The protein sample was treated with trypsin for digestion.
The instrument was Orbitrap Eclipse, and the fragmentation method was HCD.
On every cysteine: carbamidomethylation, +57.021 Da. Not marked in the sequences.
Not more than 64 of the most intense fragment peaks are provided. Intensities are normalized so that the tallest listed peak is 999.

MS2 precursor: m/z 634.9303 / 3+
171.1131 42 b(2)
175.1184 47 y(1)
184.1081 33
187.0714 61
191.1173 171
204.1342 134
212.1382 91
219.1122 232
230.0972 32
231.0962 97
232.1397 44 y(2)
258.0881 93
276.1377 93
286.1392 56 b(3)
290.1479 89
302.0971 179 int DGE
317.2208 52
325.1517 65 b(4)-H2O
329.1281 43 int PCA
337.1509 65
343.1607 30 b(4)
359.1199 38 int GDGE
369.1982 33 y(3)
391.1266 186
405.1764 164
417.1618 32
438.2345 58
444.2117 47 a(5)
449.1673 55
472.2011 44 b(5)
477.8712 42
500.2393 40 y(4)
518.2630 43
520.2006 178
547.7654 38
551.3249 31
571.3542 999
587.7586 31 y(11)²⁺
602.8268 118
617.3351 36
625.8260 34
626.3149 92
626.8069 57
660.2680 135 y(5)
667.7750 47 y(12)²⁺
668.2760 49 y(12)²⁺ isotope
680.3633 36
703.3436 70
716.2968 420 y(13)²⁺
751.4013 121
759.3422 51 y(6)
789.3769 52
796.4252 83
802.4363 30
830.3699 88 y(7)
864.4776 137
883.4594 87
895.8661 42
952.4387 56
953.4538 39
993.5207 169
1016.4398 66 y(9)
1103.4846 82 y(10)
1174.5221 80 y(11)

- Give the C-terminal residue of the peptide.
  Arginine (R).

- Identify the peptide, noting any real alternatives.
  LGDGEPCASGEAVCMHGR - firm

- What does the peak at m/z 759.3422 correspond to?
  m/z 759.3422 = y(6); the last 6 residues (VCMHGR), charge 1+.

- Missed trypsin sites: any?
  No missed cleavages.

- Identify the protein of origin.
  Disintegrin and metalloproteinase domain-containing protein 15 isoform X3 (Adam15, A0A9J7H8T3), residues 507 to 524; the same sequence is also encoded elsewhere (other genes: 1).